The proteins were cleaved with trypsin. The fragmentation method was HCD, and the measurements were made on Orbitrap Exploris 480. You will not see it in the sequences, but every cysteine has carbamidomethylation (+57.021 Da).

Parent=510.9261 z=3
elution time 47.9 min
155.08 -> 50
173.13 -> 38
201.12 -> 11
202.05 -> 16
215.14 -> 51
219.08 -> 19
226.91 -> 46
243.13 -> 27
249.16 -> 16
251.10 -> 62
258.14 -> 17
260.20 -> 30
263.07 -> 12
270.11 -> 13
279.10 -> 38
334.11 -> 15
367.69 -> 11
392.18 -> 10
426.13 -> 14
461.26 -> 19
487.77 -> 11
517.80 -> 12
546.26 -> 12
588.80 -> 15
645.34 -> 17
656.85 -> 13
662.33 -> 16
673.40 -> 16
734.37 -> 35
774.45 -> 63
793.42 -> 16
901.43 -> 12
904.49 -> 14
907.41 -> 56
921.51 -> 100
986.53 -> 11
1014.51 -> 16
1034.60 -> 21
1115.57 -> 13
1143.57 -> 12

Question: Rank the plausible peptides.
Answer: AM(ox)DYIFTQRELK
Assignment confidence: 98%

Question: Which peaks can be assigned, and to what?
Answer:
* 155.08 = b2-CH4SO
* 219.08 = b2
* 260.20 = y2
* 270.11 = b3-CH4SO
* 334.11 = b3
* 392.18 = internal DYI
* 426.13 = internal M(ox)DY
* 461.26 = y7++
* 517.80 = y8++
* 546.26 = b5-CH4SO
* 656.85 = y10++
* 673.40 = y5
* 774.45 = y6
* 904.49 = y7-NH3
* 921.51 = y7
* 1034.60 = y8

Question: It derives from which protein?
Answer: Anion exchange protein (Q8I8G6), residues 1005 to 1016; number of other genes with the same peptide: 1.